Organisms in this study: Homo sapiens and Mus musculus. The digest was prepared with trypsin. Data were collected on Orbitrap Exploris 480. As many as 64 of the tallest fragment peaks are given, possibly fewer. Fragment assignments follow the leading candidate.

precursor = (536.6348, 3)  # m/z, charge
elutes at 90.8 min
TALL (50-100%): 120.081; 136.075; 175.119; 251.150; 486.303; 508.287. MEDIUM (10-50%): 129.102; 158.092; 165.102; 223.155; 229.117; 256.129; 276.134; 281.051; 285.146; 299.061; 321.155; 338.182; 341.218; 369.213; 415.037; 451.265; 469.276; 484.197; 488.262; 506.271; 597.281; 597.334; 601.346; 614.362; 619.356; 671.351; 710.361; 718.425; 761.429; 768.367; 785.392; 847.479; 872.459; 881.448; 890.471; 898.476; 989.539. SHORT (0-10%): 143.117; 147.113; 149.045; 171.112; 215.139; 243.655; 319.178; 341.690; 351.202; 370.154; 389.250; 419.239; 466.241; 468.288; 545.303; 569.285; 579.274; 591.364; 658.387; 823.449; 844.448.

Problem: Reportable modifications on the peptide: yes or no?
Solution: No modification to report.

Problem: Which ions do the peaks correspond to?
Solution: 120.08 -> imm F, 158.09 -> y1-17, 175.12 -> y1, 215.14 -> internal TL, 223.16 -> a2, 229.12 -> internal VE, 243.66 -> y4^2, 251.15 -> b2, 256.13 -> internal PAS, 276.13 -> internal FQ, 369.21 -> internal LPAS, 389.25 -> y3, 419.24 -> b4, 468.29 -> y4-18, 469.28 -> y4-17, 486.30 -> y4, 488.26 -> b5-18, 506.27 -> b5, 591.36 -> a6, 597.33 -> y5-17, 601.35 -> b6-18, 614.36 -> y5, 619.36 -> b6, 718.43 -> b7, 761.43 -> y6, 872.46 -> y7-18, 890.47 -> y7, 989.54 -> y8

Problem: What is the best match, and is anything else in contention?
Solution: HLPASIVEFQPTLR
Certainty: 0.99
Likely interfering peptide: MTHNLLLNYGLYR, 3+, precursor 536.62. Ions: 338.18 -> y2, 370.15 -> b3, 451.27 -> y3, 484.20 -> b4, 508.29 -> y4, 597.28 -> b5, 671.35 -> y5, 710.36 -> b6, 785.39 -> y6, 823.45 -> b7, 898.48 -> y7